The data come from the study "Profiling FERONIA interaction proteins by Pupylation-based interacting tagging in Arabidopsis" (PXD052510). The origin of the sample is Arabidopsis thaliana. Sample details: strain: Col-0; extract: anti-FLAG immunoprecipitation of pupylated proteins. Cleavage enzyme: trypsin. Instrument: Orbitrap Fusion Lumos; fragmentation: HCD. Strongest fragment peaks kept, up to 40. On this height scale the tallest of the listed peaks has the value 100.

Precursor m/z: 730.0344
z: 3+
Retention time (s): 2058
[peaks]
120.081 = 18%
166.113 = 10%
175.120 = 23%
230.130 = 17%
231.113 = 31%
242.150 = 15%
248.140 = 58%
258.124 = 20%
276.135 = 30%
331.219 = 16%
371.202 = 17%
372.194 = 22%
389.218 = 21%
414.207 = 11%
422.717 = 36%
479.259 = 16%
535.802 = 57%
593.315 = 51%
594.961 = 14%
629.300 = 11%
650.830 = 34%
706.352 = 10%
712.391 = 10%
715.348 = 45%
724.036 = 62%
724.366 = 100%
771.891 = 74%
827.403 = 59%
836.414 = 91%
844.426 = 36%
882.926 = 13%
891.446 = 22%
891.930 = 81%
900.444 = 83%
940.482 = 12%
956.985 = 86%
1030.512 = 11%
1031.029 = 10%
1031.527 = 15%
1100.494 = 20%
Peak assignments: y1 175.120 | y2 331.219 | y2(2+) 166.113 | y7 844.426 | y7(2+) 422.717 | y8(2+) 479.259 | y9(2+) 535.802 | y10(2+) 593.315 | y11(2+) 650.830 | y12(2+) 715.348 | y13(2+) 771.891 | y14(2+) 836.414 | y15(2+) 900.444 | y16(2+) 956.985 | y17(2+) 1030.512 | b2 276.135 | b3 389.218 | y7-NH3 827.403 | y7-NH3(2+) 414.207 | y8-NH3 940.482 | y15-NH3(2+) 891.930 | b2-H2O 258.124 | b3-NH3 372.194 | b9-H2O 1100.494 | a2 248.140 | p-H2O(3+) 724.036 | internal IQ 242.150 | imm(F) 120.081 | p-H2O(3+) iso1 724.366
Best match: QFIQELEDDILPSEAERR (prob. 99%)
Modified residues: none
Mass error: +0.3 ppm
Explained intensity: 88%
Bond coverage: 13 of 17
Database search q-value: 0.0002
Residues whose order the peaks leave open: P12-E16